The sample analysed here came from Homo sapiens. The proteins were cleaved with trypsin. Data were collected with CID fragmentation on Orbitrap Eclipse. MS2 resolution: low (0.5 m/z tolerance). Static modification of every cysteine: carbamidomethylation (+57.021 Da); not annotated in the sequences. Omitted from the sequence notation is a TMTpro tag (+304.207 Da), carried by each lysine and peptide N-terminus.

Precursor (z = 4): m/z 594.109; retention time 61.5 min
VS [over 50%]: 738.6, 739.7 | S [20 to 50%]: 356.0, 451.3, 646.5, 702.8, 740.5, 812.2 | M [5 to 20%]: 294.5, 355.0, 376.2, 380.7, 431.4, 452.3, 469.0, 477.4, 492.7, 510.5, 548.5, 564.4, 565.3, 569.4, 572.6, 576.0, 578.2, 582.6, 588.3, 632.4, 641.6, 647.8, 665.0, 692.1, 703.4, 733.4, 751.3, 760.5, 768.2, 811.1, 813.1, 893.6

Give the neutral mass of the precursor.
Subtract 1.00728 from the m/z and multiply the result by 4: 2372.407 Da.

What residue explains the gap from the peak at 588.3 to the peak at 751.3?
The interval measures 163.0 and matches tyrosine (Y), residue mass 163.1.

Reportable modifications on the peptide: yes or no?
No.

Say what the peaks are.
376.2 is y3(2+); 451.3 is y1; 452.3 is y1 iso1; 477.4 is b3(2+); 588.3 is y2; 646.5 is b6(2+); 703.4 is b7(2+); 733.4 is y3-H2O; 738.6 is b8(2+); 751.3 is y3; 812.2 is b9(2+); 893.6 is b10(2+)

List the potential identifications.
SKEPQLIAFYHK 99%

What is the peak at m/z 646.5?
It is b6(2+) at m/z 646.5: the first 6 residues (SKEPQL), charge 2+.

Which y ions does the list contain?
y1, y2 and y3.